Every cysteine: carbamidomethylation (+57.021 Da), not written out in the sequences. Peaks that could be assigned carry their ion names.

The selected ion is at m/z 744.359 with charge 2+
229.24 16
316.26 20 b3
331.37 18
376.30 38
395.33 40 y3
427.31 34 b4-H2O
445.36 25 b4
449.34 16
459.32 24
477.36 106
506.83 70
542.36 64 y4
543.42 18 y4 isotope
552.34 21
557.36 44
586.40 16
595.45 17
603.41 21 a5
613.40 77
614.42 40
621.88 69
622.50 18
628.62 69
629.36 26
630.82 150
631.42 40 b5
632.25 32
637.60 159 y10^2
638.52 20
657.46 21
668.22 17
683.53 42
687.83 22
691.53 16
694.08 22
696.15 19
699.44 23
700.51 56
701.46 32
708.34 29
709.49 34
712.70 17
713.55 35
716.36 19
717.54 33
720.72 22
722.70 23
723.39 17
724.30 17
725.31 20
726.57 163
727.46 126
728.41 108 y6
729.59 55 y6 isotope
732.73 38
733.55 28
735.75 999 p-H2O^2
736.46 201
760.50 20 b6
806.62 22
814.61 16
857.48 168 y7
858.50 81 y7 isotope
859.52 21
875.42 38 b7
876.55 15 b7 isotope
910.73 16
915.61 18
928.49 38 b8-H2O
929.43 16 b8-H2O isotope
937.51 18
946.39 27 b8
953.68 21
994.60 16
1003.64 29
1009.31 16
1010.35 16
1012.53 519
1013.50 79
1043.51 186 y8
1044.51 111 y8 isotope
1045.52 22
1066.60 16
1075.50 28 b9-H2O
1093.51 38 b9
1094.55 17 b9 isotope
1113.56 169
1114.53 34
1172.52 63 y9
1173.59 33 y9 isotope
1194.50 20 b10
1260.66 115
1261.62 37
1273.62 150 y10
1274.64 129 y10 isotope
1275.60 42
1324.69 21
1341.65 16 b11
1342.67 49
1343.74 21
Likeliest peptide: TLTEWEDAFTFK, almost certain
Mods: none; Molecular formula: C70H98N14O22; Monoisotopic mass: 1486.6980 Da; Intensity explained: 46%; Bonds covered: 10 of 11; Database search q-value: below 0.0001; Observed mass: 1486.703 Da

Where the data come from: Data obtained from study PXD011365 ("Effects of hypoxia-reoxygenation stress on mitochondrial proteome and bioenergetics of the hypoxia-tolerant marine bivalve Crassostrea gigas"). Sample from Magallana gigas. Recorded for this sample: material: gill mitochondria; extract: phosphoprotein-enriched mitochondrial proteins. Enzymatic digestion was performed using trypsin. Low-resolution MS/MS; allow 0.5 m/z on fragment masses.